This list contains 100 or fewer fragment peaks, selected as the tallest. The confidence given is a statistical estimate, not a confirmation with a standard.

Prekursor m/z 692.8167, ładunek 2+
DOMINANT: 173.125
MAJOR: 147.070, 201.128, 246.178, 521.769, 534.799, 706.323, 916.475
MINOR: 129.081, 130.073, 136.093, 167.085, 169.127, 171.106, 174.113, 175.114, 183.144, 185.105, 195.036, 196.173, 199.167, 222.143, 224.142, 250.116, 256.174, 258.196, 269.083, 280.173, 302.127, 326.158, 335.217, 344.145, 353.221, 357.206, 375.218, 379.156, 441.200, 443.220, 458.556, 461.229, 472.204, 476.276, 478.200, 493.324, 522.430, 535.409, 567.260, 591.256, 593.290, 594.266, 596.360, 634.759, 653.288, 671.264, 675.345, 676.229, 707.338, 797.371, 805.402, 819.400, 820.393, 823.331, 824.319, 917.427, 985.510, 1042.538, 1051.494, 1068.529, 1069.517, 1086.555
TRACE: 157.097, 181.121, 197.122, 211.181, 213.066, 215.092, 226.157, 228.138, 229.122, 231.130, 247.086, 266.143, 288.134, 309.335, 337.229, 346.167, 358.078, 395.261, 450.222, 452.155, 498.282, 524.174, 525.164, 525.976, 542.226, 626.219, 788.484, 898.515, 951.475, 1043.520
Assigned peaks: 246.178 = y2 +VK, 375.218 = y3 +E, 476.276 = y4 +T, 706.323 = y6 +DD, 819.400 = y7 +L, 916.475 = y8 +P, 542.226 = y9++ +S[+79.9663], 201.128 = b2 +SL, 357.206 = y3-H2O, 450.222 = y8-NH3++, 985.510 = y9-H3PO4, 1086.555 = y10-H3PO4, 173.125 = a2, 344.145 = int. LDD, 441.200 = int. PLDD, 707.338 = y6 M+1, 820.393 = y7 M+1
Sequences that fit:
1. SLTS[+79.9663]PLDDTEVK - 90%
2. SLT[+79.9663]SPLDDTEVK - 5%
Too few site-determining ions to place the modification firmly.
Formula: C55H94N13O26P | Share of listed intensity explained: 34% | Protein: Vesicle-associated membrane protein-associated protein B (Vapb, Q9QY76) | Position in protein: 156-167 | Order not shown by the fragments: S1-L2, V11-K12

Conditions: Sample origin: Mus musculus. The peptides were measured on Orbitrap Fusion Lumos.